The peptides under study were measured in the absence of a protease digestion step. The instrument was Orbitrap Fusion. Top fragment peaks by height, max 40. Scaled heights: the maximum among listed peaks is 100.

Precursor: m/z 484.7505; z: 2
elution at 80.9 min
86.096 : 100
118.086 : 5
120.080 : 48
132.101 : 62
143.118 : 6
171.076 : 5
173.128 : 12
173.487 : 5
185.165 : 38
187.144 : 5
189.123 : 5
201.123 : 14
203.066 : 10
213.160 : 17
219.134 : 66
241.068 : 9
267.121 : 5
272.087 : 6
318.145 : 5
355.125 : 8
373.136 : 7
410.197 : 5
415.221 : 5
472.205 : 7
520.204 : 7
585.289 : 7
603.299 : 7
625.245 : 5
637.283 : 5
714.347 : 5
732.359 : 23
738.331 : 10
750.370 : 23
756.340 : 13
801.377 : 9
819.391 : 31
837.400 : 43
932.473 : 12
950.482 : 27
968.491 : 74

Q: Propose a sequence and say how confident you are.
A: VISDSTFSL (99%)

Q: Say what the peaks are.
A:
132.101  y1
219.134  y2
756.340  y7
213.160  b2
415.221  b4
603.299  b6
750.370  b7
837.400  b8
201.123  y2-H2O
738.331  y7-H2O
585.289  b6-H2O
732.359  b7-H2O
819.391  b8-H2O
185.165  a2
968.491  prec
203.066  int(SD)
86.096  imm L/I
120.080  imm F